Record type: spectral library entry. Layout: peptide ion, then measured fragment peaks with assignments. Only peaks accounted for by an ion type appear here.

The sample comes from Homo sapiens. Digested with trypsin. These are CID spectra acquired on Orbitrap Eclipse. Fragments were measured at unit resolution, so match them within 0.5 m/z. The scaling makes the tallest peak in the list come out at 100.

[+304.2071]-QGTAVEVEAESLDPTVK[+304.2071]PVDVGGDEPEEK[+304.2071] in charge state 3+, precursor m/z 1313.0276
    662.32,"5" <b4>
    761.40,"6" <b5>
    806.52,"16" <y4>
    807.55,"6" <y4 13C>
    890.53,"11" <b6>
    917.54,"6" <y5-H2O>
    918.45,"4" <y5-H2O 13C>
    935.53,"17" <y5>
    936.56,"5" <y5 13C>
    989.55,"9" <b7>
    990.62,"4" <b7 13C>
    1004.18,"10" <y13^2>
    1118.64,"10" <b8>
    1119.64,"7" <b8 13C>
    1143.84,"8" <y16-H2O^2>
    1152.91,"100" <y16^2>
    1164.62,"15" <y8>
    1165.59,"8" <y8 13C>
    1182.47,"40" <b17^2>
    1189.68,"6" <b9>
    1263.70,"24" <y9>
    1264.68,"16" <y9 13C>
    1280.40,"7" <b19^2>
    1378.73,"10" <y10>
    1379.75,"8" <y10 13C>
    1387.74,"6" <b11-H2O>
    1405.74,"6" <b11>
    1410.49,"4" <y21^2>
    1500.84,"10" <b12-H2O>
    1502.00,"17" <b24^2>
    1566.80,"9" <b25^2>
    1574.84,"35" <y12>
    1615.93,"5" <b13-H2O>
    1633.84,"85" <b13>
    1634.91,"75" <b13 13C>
    1930.98,"6" <b16>
    1931.95,"7" <b16 13C>
Est. probability: 0.99

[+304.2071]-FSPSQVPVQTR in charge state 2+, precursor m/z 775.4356
    424.37,"13" <a1>
    452.26,"69" <b1>
    453.25,"9" <b1 13C>
    539.22,"38" <b2>
    583.25,"20" <y5-NH3>
    600.31,"55" <y5>
    766.54,"22" <prec-H2O^2>
    851.49,"15" <b5>
    914.53,"12" <y8>
    922.51,"13" <a6>
    950.58,"81" <b6>
    1011.57,"87" <y9>
    1098.64,"100" <y10>
Est. probability: 0.99

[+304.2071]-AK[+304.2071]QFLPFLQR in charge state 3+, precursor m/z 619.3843
    376.30,"4" <b1>
    468.85,"21" <b3^2>
    542.38,"28" <b4^2>
    546.36,"5" <y4-NH3>
    598.93,"100" <b5^2>
    660.41,"43" <y5>
    661.41,"8" <y5 13C>
    721.08,"21" <b7^2>
    740.95,"16" <y9^2>
    773.56,"12" <y6>
    777.46,"20" <b8^2>
    841.50,"24" <b9^2>
    920.56,"8" <y7>
    1048.58,"4" <y8>
Est. probability: 0.99